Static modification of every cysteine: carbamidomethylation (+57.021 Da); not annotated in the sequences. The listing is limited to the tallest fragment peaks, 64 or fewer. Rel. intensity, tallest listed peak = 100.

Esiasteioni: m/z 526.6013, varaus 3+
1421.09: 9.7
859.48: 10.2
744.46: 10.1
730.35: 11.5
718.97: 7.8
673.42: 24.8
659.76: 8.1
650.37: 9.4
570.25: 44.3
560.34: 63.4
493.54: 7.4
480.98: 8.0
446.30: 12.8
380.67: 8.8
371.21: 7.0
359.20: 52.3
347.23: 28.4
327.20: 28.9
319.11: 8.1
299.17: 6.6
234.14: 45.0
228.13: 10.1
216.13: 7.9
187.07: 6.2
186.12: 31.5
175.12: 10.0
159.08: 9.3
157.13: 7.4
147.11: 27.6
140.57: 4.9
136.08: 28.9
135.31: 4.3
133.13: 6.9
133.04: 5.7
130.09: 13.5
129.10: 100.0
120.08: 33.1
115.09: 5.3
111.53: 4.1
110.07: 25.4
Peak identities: y1 (147.11) | y2 (234.14) | y3 (347.23) | y4 (446.30) | y5 (560.34) | y6 (673.42) | y7 (744.46) | y8 (859.48) | y1-H2O (129.10) | y1-NH3 (130.09) | y2-H2O (216.13) | b5-H2O (570.25) | internal INV (327.20)
Proposed sequence: ENKDTMDAINVLSK 99%
Mods: none
Molecular formula: C65H112N18O25S
Mass error: +3.4 ppm
Source protein: Pseudouridylate synthase 7 homolog (PUS7, Q96PZ0)
Protein positions: 265-278
Observed mass: 1576.782 Da

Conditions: Origin (species): Homo sapiens. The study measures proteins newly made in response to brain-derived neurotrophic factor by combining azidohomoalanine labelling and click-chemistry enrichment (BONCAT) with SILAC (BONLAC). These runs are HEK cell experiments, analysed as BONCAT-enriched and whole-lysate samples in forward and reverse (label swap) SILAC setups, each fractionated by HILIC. Sample details: material: cultured cells; fraction: HILIC fraction 13. enzyme=trypsin. The technique used to fragment the peptides was HCD.